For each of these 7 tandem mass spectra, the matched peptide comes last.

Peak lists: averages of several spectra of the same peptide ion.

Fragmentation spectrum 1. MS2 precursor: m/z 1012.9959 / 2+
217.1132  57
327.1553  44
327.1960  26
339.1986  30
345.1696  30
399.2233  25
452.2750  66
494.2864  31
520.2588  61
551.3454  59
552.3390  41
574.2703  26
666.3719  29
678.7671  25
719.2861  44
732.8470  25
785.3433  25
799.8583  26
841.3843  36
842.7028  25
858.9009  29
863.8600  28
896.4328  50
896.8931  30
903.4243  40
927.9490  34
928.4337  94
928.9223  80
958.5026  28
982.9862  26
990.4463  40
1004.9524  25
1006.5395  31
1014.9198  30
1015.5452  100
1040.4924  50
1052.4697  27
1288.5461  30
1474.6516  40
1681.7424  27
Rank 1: GLPLAVDATM(ox)IDEYASQSK [90%]
PTMs: oxidation on M10 | Monoisotopic mass: 2023.9772 Da | Backbone bonds with an ion: 7 of 18
Labelled peaks:
217.1132  57 y2-NH3
327.1553  44 none
327.1960  26 none
339.1986  30 none
345.1696  30 y3-NH3
399.2233  25 int(LAVD)
452.2750  66 b5
494.2864  31 none
520.2588  61 y5
551.3454  59 b6
552.3390  41 b6 13C
574.2703  26 none
666.3719  29 b7
678.7671  25 none
719.2861  44 none
732.8470  25 none
785.3433  25 none
799.8583  26 none
841.3843  36 none
842.7028  25 none
858.9009  29 none
863.8600  28 none
896.4328  50 none
896.8931  30 none
903.4243  40 none
927.9490  34 y17²⁺
928.4337  94 none
928.9223  80 none
958.5026  28 none
982.9862  26 none
990.4463  40 none
1004.9524  25 none
1006.5395  31 none
1014.9198  30 none
1015.5452  100 none
1040.4924  50 y9
1052.4697  27 none
1288.5461  30 y11
1474.6516  40 y13
1681.7424  27 none

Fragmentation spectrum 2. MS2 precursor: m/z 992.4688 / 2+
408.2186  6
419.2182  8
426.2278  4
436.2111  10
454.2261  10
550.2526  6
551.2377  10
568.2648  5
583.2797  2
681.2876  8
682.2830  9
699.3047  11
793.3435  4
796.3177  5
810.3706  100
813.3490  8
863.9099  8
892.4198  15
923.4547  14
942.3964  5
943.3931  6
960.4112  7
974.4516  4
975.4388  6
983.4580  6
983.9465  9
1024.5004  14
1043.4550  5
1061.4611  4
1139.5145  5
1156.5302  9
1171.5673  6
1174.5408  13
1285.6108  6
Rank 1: EAGPVNMNFTIPMYNASK [99%]
PTMs: none | Monoisotopic mass: 1982.9230 Da | Backbone bonds with an ion: 10 of 17
Labelled peaks:
408.2186  6 none
419.2182  8 y4
426.2278  4 a5
436.2111  10 b5-H2O
454.2261  10 b5
550.2526  6 b6-H2O
551.2377  10 b6-NH3
568.2648  5 b6
583.2797  2 none
681.2876  8 b7-H2O
682.2830  9 b7-NH3
699.3047  11 b7
793.3435  4 y7-NH3
796.3177  5 b8-NH3
810.3706  100 y7
813.3490  8 b8
863.9099  8 y15²⁺
892.4198  15 y16²⁺
923.4547  14 y8
942.3964  5 b9-H2O
943.3931  6 b9-NH3
960.4112  7 b9
974.4516  4 none
975.4388  6 none
983.4580  6 precursor-H2O²⁺
983.9465  9 precursor-NH3²⁺
1024.5004  14 y9
1043.4550  5 b10-H2O
1061.4611  4 b10
1139.5145  5 none
1156.5302  9 b11-H2O
1171.5673  6 y10
1174.5408  13 b11
1285.6108  6 y11

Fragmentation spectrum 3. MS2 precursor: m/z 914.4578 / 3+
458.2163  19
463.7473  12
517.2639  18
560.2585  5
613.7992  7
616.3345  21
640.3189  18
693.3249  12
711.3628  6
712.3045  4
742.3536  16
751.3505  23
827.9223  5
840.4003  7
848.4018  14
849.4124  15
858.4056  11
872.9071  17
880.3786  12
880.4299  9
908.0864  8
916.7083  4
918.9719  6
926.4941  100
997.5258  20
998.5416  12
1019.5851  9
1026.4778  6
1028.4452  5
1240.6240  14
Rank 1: ETAGVTVAEQTLDSVNEAPNVVNEVR [90%]
PTMs: none | Monoisotopic mass: 2740.3515 Da | Backbone bonds with an ion: 8 of 25
Labelled peaks:
458.2163  19 b5
463.7473  12 y8²⁺
517.2639  18 y4
560.2585  5 none
613.7992  7 none
616.3345  21 y5
640.3189  18 b7-H2O
693.3249  12 none
711.3628  6 b8-H2O
712.3045  4 none
742.3536  16 none
751.3505  23 none
827.9223  5 y15²⁺
840.4003  7 b9-H2O
848.4018  14 none
849.4124  15 none
858.4056  11 b9
872.9071  17 none
880.3786  12 none
880.4299  9 none
908.0864  8 none
916.7083  4 none
918.9719  6 none
926.4941  100 y8
997.5258  20 y9
998.5416  12 y9 13C
1019.5851  9 none
1026.4778  6 none
1028.4452  5 none
1240.6240  14 y11

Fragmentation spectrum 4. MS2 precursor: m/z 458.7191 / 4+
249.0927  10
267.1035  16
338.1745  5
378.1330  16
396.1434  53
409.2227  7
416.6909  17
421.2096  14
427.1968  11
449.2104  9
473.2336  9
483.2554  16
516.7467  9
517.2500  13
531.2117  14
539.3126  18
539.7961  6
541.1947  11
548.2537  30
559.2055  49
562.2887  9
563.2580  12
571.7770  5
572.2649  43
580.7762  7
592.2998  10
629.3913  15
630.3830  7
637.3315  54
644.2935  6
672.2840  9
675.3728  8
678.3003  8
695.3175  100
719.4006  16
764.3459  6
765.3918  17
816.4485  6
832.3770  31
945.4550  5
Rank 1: EHEYLQSLHFNC(cam)VR [99%]
PTMs: carbamidomethylation on C12 | Monoisotopic mass: 1830.8472 Da | Backbone bonds with an ion: 9 of 13
Labelled peaks:
249.0927  10 b2-H2O
267.1035  16 b2
338.1745  5 int(SLH)
378.1330  16 b3-H2O
396.1434  53 b3
409.2227  7 none
416.6909  17 y6²⁺
421.2096  14 none
427.1968  11 none
449.2104  9 none
473.2336  9 y7²⁺
483.2554  16 none
516.7467  9 y8²⁺
517.2500  13 none
531.2117  14 a4
539.3126  18 none
539.7961  6 none
541.1947  11 b4-H2O
548.2537  30 y4
559.2055  49 b4
562.2887  9 none
563.2580  12 none
571.7770  5 y9-H2O²⁺
572.2649  43 y9-NH3²⁺
580.7762  7 y9²⁺
592.2998  10 none
629.3913  15 none
630.3830  7 none
637.3315  54 none
644.2935  6 a5
672.2840  9 b5
675.3728  8 none
678.3003  8 y5-NH3
695.3175  100 y5
719.4006  16 none
764.3459  6 none
765.3918  17 none
816.4485  6 none
832.3770  31 y6
945.4550  5 y7

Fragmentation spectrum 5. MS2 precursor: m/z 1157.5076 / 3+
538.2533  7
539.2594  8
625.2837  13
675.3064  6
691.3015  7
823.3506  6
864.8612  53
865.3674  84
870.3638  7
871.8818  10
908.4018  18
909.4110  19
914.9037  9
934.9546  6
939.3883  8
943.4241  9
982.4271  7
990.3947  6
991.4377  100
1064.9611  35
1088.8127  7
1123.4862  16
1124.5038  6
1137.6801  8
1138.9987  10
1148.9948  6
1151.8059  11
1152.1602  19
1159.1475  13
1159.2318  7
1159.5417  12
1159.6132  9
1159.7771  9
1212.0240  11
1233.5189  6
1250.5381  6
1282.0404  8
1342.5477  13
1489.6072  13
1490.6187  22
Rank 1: GIQDNYNDQFFFPGVPTEDYNTPGESAEYR [90%]
PTMs: none | Monoisotopic mass: 3469.5011 Da | Backbone bonds with an ion: 9 of 29
Labelled peaks:
538.2533  7 y4
539.2594  8 int(FFFP)
625.2837  13 y5
675.3064  6 none
691.3015  7 b6
823.3506  6 none
864.8612  53 y15²⁺
865.3674  84 y15²⁺ 13C
870.3638  7 none
871.8818  10 none
908.4018  18 y8
909.4110  19 y8 13C
914.9037  9 none
934.9546  6 none
939.3883  8 none
943.4241  9 none
982.4271  7 y18-H2O²⁺
990.3947  6 none
991.4377  100 y18²⁺
1064.9611  35 y19²⁺
1088.8127  7 none
1123.4862  16 y10
1124.5038  6 y10 13C
1137.6801  8 none
1138.9987  10 none
1148.9948  6 none
1151.8059  11 precursor-NH3³⁺
1152.1602  19 none
1159.1475  13 none
1159.2318  7 none
1159.5417  12 none
1159.6132  9 none
1159.7771  9 none
1212.0240  11 y21²⁺
1233.5189  6 none
1250.5381  6 none
1282.0404  8 none
1342.5477  13 b11
1489.6072  13 b12
1490.6187  22 b12 13C

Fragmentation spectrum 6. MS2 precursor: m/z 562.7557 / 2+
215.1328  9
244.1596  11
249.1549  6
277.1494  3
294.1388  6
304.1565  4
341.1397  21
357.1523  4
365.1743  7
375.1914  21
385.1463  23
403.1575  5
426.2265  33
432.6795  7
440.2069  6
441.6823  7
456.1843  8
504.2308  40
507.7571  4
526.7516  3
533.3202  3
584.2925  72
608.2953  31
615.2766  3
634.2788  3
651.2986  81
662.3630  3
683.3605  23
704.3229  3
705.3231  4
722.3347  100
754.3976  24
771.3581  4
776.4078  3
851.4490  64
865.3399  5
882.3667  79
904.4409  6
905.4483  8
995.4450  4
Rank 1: ELC(cam)AFEAER [99%]
PTMs: carbamidomethylation on C3 | Monoisotopic mass: 1123.4968 Da | Backbone bonds with an ion: 7 of 8
Labelled peaks:
215.1328  9 a2
244.1596  11 none
249.1549  6 none
277.1494  3 none
294.1388  6 none
304.1565  4 y2
341.1397  21 none
357.1523  4 none
365.1743  7 none
375.1914  21 y3
385.1463  23 b3-H2O
403.1575  5 b3
426.2265  33 none
432.6795  7 y7-H2O²⁺
440.2069  6 none
441.6823  7 y7²⁺
456.1843  8 b4-H2O
504.2308  40 y4
507.7571  4 none
526.7516  3 none
533.3202  3 none
584.2925  72 none
608.2953  31 none
615.2766  3 none
634.2788  3 y5-NH3
651.2986  81 y5
662.3630  3 none
683.3605  23 none
704.3229  3 y6-H2O
705.3231  4 none
722.3347  100 y6
754.3976  24 none
771.3581  4 none
776.4078  3 none
851.4490  64 none
865.3399  5 y7-NH3
882.3667  79 y7
904.4409  6 none
905.4483  8 none
995.4450  4 y8

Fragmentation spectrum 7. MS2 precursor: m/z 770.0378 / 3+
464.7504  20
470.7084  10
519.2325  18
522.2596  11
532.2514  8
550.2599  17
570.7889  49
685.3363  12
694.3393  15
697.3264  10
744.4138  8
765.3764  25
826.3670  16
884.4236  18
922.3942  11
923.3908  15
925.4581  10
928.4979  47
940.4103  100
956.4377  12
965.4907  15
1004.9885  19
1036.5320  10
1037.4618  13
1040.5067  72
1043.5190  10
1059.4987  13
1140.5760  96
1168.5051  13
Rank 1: FTMGLFENPMPDPSLADQLGK [90%]
PTMs: none | Monoisotopic mass: 2307.0915 Da | Backbone bonds with an ion: 9 of 20
Labelled peaks:
464.7504  20 y9²⁺
470.7084  10 none
519.2325  18 none
522.2596  11 y10²⁺
532.2514  8 b5-H2O
550.2599  17 b5
570.7889  49 y11²⁺
685.3363  12 none
694.3393  15 none
697.3264  10 b6
744.4138  8 y7
765.3764  25 none
826.3670  16 b7
884.4236  18 none
922.3942  11 b8-H2O
923.3908  15 none
925.4581  10 none
928.4979  47 y9
940.4103  100 b8
956.4377  12 y18-NH3²⁺
965.4907  15 none
1004.9885  19 none
1036.5320  10 none
1037.4618  13 b9
1040.5067  72 none
1043.5190  10 y10
1059.4987  13 none
1140.5760  96 y11
1168.5051  13 b10

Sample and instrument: The sample material stems from Zea mays. Ions fragmented via CID.